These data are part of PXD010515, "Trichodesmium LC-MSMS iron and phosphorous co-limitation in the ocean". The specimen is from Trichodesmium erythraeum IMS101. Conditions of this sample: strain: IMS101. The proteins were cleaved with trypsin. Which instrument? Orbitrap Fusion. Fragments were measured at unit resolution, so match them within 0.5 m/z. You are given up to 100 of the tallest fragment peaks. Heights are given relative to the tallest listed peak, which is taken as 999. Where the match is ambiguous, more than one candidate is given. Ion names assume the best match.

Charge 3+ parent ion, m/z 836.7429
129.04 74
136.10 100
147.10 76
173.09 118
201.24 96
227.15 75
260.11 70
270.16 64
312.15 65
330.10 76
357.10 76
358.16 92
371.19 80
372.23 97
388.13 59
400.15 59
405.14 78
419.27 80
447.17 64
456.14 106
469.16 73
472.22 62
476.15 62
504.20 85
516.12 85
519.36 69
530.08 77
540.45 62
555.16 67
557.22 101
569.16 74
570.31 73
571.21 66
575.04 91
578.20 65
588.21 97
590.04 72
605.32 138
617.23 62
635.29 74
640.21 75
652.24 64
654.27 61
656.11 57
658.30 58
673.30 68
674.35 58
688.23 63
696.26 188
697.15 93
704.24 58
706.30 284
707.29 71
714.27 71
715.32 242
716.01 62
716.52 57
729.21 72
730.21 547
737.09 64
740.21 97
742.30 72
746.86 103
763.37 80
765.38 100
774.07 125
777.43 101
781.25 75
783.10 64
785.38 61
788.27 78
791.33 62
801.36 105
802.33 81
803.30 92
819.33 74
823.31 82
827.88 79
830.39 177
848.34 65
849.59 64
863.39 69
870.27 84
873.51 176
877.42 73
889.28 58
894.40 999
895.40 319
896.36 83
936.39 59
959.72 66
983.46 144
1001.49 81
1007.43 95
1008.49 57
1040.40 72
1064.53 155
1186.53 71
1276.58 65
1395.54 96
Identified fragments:
| m/z | ion |
|---|---|
| 147.10 | y1 +K |
| 260.11 | y2 +I |
| 504.20 | y4 +DE |
| 605.32 | y5 +T |
| 706.30 | y6 +T |
| 419.27 | y7++ +M |
| 894.40 | y8 +G |
| 1007.43 | y9 +I |
| 1064.53 | y10 +G |
| 472.22 | b4 |
| 714.27 | b6 +NQ |
| 358.16 | b6++ |
| 801.36 | b7 +S |
| 1001.49 | b9 +IS |
| 371.19 | y3-H2O |
| 372.23 | y3-NH3 |
| 588.21 | y5-NH3 |
| 877.42 | y8-NH3 |
| 1276.58 | y12-NH3 |
| 696.26 | b6-H2O |
| 983.46 | b9-H2O |
| 697.15 | b6-H2O isotope |
| 707.29 | y6 isotope |
| 895.40 | y8 isotope |
| 1008.49 | y9 isotope |
Rank 1: IDKDNQSISITDNGIGMTTDEIK
Assignment confidence: 0.99
Formula: C103H174N28O42S
Precursor mass error: +0.3 ppm
Matched intensity: 36%
Cleavages seen: 13 of 22
Source protein: ATP-binding region, ATPase-like (Tery_4127, Q10X89)
Protein positions: 69-91
Residues the ladder does not order: I1-D4, N5-Q6, I8-S9, I10-N13, D20-E21